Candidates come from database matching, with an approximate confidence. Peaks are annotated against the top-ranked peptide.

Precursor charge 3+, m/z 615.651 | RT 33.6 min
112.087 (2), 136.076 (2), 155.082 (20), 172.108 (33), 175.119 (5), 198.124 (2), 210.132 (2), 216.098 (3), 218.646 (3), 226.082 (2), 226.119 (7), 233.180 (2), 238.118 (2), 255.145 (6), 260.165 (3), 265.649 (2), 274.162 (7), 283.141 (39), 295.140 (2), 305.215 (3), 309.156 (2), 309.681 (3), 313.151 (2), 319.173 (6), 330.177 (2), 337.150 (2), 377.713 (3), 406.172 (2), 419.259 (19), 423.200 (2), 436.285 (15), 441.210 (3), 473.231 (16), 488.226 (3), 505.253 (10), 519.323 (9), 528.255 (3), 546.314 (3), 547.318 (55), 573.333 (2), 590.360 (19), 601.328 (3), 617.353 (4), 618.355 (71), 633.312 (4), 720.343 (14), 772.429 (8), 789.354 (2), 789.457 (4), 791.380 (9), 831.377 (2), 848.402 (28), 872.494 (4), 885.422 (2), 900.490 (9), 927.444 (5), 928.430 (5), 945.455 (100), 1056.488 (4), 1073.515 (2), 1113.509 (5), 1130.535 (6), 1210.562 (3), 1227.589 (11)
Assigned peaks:
175.119: y1 +R
319.173: y3 +GS
505.253: y4 +W
633.312: y5 +Q
720.343: y6 +S
791.380: y7 +A
848.402: y8 +G
945.455: y9 +P
473.231: y9 2+
1073.515: y10 +Q
1130.535: y11 +G
1227.589: y12 +P
419.259: b1 +(tmtpro)-N
547.318: b2 +Q
618.355: b3 +A
772.429: b5 +PG
900.490: b6 +Q
488.226: y4-NH3
831.377: y8-NH3
927.444: y9-H2O
928.430: y9-NH3
1056.488: y10-NH3
528.255: y10-H2O 2+
1113.509: y11-NH3
1210.562: y12-NH3
601.328: b3-NH3
519.323: a2
590.360: a3
872.494: a6
155.082: internal PG
198.124: internal QP-CO
216.098: internal SQ
226.119: internal QP
283.141: internal PGQ
313.151: internal PGAS
441.210: internal PGASQ
112.087: Imm-R-NH3
305.215: whole tag
Likeliest peptide: (tmtpro)-NQAPGQPGASQWGSR
Conf.: 0.99
Chemical formula: C72[13C]7H122N24[15N]2O25
Theoretical neutral mass: 1843.9250 Da
Cleavages seen: 13 of 14
Protein match: DAZ-associated protein 1 (Dazap1, Q9JII5)
Residues: 195-209

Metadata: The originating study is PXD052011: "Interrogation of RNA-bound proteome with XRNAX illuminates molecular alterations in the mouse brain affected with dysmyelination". The origin of the sample is Mus musculus. Experimental condition: material: whole brain. Digested with trypsin. Fragment spectra were generated by HCD and measured on Q Exactive HF-X.